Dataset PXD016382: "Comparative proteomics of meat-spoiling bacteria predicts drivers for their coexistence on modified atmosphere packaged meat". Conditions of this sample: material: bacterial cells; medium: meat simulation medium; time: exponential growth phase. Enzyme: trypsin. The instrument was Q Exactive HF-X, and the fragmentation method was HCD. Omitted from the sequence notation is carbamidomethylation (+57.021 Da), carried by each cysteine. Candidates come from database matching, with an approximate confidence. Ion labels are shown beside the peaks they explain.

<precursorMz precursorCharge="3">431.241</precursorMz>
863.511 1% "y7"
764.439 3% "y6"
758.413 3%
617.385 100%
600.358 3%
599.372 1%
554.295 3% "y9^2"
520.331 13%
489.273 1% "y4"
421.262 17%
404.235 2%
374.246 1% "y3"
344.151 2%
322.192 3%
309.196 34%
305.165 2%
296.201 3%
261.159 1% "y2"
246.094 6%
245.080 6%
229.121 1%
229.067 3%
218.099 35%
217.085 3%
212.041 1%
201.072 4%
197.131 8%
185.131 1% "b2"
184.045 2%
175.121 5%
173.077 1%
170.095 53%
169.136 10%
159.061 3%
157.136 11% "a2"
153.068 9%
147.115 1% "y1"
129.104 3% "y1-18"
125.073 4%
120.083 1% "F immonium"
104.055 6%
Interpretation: AIDEVFKDINK
Confidence: fairly confident, 90%
PTMs: none | Share of listed intensity explained: 8% | Bond coverage: 7 of 10 | Protein match: Adenylate kinase (adk, A0A1D2KD15) | Residues: 200-210 | Protein's organism: Brochothrix thermosphacta